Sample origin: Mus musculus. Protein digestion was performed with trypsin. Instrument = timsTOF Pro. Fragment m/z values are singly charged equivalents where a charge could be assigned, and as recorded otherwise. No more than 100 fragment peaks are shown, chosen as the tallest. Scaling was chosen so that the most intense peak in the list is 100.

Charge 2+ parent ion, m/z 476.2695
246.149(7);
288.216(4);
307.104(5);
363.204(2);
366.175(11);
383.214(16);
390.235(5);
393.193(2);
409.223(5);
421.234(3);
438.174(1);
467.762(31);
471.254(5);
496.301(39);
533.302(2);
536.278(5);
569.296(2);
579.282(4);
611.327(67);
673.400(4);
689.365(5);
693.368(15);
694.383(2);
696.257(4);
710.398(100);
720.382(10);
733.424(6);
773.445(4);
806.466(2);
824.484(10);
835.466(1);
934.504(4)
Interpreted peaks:
m/z 383.214: y3
m/z 496.301: y4
m/z 611.327: y5
m/z 710.398: y6
m/z 693.368: y6-NH3
m/z 806.466: y7-NH3
m/z 689.365: b6-NH3
m/z 467.762: prec-NH3++
m/z 366.175: internal-DLH
Leading candidate: QLVDLHAR
Confidence: confident, 99%
Could also be: none
Modifications: none | Calculated monoisotopic mass: 950.5298 Da | Mass error: -5.6 ppm | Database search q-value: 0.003